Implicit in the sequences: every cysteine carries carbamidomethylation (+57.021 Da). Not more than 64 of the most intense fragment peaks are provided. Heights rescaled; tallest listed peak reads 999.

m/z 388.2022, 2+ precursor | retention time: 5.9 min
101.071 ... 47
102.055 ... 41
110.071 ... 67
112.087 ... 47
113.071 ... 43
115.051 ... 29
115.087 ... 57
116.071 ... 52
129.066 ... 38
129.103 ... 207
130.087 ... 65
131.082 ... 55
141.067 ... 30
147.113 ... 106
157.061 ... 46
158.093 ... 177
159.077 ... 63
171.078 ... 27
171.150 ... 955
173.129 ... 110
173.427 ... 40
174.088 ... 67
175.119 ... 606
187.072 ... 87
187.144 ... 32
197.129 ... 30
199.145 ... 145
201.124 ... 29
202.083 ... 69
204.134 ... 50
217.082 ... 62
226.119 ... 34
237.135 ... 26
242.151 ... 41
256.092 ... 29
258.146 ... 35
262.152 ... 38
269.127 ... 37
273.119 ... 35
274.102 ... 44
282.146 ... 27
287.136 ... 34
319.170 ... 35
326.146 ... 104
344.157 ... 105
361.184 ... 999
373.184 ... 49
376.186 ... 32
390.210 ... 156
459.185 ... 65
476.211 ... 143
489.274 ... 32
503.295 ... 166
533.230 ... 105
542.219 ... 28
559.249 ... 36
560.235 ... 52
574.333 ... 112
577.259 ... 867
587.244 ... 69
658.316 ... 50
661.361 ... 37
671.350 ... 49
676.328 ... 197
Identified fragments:
| m/z | ion |
|---|---|
| 175.119 | y1 |
| 361.184 | y3 |
| 476.211 | y4 |
| 577.259 | y5 |
| 676.328 | y6 |
| 199.145 | b2 |
| 158.093 | y1-NH3 |
| 287.136 | y2-NH3 |
| 344.157 | y3-NH3 |
| 459.185 | y4-NH3 |
| 559.249 | y5-H2O |
| 560.235 | y5-NH3 |
| 658.316 | y6-H2O |
| 171.150 | a2 |
| 159.077 | internal GE-CO |
| 173.129 | internal VT-CO |
| 187.072 | internal GE |
| 201.124 | internal VT |
| 217.082 | internal TD |
| 256.092 | internal TDG-H2O |
| 274.102 | internal TDG |
| 102.055 | imm E |
| 112.087 | imm R-NH3 |
Proposed sequence: VVTDGER
Conf.: 0.99
Modifications: none | Elemental formula: C31H54N10O13 | Theoretical neutral mass: 774.3872 Da | Precursor mass error: +3.4 ppm | Share of listed intensity explained: 67% | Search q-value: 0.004 | Specificity: one end was not made by the enzyme | Residues the ladder does not order: G5-E6

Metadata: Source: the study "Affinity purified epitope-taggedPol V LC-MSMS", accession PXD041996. The sample was obtained from Arabidopsis thaliana. Recorded for this sample: strain: T87 cell line; material: cultured cells; genotype: stably expressing 3xFLAG-10xHis-NRPE1 and GFP; extract: anti-FLAG affinity purified Pol V complex; medium: JPL3 medium. Proteolysis: trypsin. Note that the data were acquired on Q Exactive with HCD fragmentation.